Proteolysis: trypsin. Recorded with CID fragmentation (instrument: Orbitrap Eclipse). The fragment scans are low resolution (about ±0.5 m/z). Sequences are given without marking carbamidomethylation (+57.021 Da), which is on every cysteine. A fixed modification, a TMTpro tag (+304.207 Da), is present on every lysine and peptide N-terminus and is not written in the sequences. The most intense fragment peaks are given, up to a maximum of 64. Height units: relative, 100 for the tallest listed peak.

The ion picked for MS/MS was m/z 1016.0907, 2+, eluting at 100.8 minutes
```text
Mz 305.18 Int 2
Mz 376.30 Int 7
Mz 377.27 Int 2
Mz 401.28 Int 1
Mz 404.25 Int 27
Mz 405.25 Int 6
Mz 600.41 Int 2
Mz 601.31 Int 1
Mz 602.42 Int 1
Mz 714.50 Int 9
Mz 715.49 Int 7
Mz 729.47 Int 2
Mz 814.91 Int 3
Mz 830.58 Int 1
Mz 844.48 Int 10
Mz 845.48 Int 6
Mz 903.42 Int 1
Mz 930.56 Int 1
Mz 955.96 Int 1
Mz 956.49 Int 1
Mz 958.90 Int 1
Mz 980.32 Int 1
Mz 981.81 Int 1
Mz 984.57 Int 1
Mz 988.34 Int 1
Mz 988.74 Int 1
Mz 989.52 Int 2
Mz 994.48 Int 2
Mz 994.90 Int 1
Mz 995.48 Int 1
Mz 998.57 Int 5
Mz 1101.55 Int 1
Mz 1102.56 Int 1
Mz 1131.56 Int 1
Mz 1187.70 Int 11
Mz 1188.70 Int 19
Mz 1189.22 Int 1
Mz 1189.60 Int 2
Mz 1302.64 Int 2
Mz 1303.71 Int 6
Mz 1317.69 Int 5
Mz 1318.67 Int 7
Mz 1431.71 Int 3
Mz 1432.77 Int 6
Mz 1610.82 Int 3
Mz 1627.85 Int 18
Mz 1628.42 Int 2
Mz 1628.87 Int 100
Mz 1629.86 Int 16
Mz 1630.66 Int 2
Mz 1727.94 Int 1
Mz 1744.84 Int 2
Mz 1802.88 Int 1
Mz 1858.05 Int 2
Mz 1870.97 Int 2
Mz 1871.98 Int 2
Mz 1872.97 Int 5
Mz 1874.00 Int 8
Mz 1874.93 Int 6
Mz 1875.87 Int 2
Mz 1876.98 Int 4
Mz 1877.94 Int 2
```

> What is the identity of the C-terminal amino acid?
R = arginine.

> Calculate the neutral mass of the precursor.
The value is 2030.167 Da, the product of (m/z − 1.00728) and 2.

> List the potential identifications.
VPVEDGSLTDLTVLLR (confidence 99%)

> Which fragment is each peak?
401.28 = y3, 714.50 = y6, 1187.70 = y11, 1302.64 = y12, 1431.71 = y13, 1627.85 = y15, 814.91 = y15(2+), 404.25 = b1, 600.41 = b3, 729.47 = b4, 844.48 = b5, 1317.69 = b10, 1610.82 = y15-17, 376.30 = a1, 405.25 = b1+i, 845.48 = b5+i